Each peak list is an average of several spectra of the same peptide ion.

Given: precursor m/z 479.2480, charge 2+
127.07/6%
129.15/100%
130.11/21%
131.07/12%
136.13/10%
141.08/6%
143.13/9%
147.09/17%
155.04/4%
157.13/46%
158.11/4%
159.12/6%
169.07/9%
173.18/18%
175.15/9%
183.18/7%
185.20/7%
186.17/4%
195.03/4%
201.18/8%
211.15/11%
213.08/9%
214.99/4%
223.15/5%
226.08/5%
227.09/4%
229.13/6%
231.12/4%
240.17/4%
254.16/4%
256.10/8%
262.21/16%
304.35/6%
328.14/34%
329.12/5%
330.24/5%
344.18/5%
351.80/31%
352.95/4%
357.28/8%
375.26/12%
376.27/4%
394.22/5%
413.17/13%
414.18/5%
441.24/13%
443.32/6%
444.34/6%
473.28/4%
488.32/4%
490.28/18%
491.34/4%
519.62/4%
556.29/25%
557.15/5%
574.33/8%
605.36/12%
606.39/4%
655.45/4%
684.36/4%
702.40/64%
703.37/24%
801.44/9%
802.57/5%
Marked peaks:
  147.09 y1+ +K
  262.21 y2+ +D
  375.26 y3+ +L
  490.28 y4+ +D
  605.36 y5+ +D
  702.40 y6+ +P
  351.80 y6++
  801.44 y7+ +V
  157.13 b2+ +GV
  357.28 y3-H2O+
  473.28 y4-NH3+
  684.36 y6-H2O+
  129.15 a2+
  376.27 y3+ iso1
  491.34 y4+ iso1
  606.39 y5+ iso1
  703.37 y6+ iso1
  802.57 y7+ iso1
Top hit: GVVPDDLDK
Est. probability: 0.99
Modified residues: none; Elemental formula: C41H68N10O16; Calculated monoisotopic mass: 956.4815 Da; Share of listed intensity explained: 51%; Order taken from the database: G1-V2

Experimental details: The sample was taken from Zea mays. Dissociation method: HCD. Low-resolution MS/MS; allow 0.5 m/z on fragment masses.